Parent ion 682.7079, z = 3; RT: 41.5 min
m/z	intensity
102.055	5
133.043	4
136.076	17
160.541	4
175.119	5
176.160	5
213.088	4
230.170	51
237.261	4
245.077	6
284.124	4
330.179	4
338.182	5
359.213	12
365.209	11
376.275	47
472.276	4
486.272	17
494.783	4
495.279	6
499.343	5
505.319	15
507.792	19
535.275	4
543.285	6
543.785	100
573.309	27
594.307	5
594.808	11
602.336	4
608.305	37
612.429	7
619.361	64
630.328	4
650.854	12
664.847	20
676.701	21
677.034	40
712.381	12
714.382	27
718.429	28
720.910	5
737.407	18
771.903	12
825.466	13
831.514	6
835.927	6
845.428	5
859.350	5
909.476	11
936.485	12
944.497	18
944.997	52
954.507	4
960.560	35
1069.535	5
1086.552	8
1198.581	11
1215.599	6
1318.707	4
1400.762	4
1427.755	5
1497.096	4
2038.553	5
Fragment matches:
376.275: y1 +K[+229.1629]
505.319: y2 +E
619.361: y3 +N
718.429: y4 +V
831.514: y5 +L
960.560: y6 +E
737.407: y10²⁺
359.213: b1 +[+229.1629]-E
573.309: b3 +VD
365.209: b4²⁺ +R
486.272: b6²⁺ +LE
543.785: b7²⁺ +D
1215.599: b8 +E
608.305: b8²⁺
664.847: b9²⁺ +L
1427.755: b10 +V
714.382: b10²⁺
835.927: b12²⁺ +NE
602.336: y3-NH3
594.307: y8-NH3²⁺
712.381: b4-NH3
825.466: b5-NH3
954.507: b6-NH3
1069.535: b7-NH3
535.275: b7-NH3²⁺
1198.581: b8-NH3
676.701: p-H2O³⁺
677.034: p-NH3³⁺
245.077: internal-ED
102.055: immonium E
230.170: intact tag
Candidate: [+229.1629]-EVDRLEDELVNEK[+229.1629] (prob. 0.99)
Modifications: a TMT 6/10/11-plex tag on the N-terminus and a TMT 6/10/11-plex tag on K13
Molecular formula: C82[13C]8H150N20[15N]2O31
Precursor error: -1.4 ppm
Bonds covered: 10 of 12
Protein: Tropomyosin (A4URH3)
Location: 252-264
Precursor neutral mass: 2045.102 Da
Order taken from the database: V2-D3, L5-E6

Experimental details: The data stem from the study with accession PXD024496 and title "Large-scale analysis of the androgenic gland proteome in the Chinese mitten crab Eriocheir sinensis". Species sampled: Eriocheir sinensis. Recorded for this sample: material: androgenic gland. Protein digestion was performed with trypsin. Fragmentation was carried out by HCD, with Q Exactive HF as the instrument.